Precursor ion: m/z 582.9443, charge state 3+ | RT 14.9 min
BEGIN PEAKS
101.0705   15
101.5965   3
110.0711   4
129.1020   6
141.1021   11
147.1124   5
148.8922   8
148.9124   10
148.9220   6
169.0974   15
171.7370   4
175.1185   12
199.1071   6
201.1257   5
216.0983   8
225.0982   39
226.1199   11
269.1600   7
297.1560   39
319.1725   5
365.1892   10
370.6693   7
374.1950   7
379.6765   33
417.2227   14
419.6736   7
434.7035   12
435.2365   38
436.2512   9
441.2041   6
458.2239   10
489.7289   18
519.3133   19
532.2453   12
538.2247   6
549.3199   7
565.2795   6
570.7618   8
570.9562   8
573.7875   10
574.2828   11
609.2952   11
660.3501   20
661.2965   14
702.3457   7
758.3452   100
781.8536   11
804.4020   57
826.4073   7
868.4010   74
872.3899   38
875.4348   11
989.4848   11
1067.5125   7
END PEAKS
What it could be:
#1 SHPLPQSQNPEDQNR, 99%
PTMs: none | Backbone bonds with an ion: 10 of 14 | Protein's organism: Toxoplasma gondii | Neutral mass: 1745.811 Da
Peak assignments: 175.12 is y1; 417.22 is y3; 532.25 is y4; 661.30 is y5; 758.35 is y6; 379.68 is y6^2; 872.39 is y7; 225.10 is b2; 435.24 is b4; 660.35 is b6; 374.20 is b7^2; 875.43 is b8; 989.48 is b9; 370.67 is y6-H2O^2; 365.19 is b7-H2O^2; 216.10 is QS internal; 226.12 is PQ internal; 101.07 is imm Q; 110.07 is imm H

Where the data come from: Sample species: Toxoplasma gondii ME49. Experimental condition: strain: ME49; extract: in-gel tryptic digest. Cleavage enzyme: trypsin. The peptides were measured on Orbitrap Eclipse.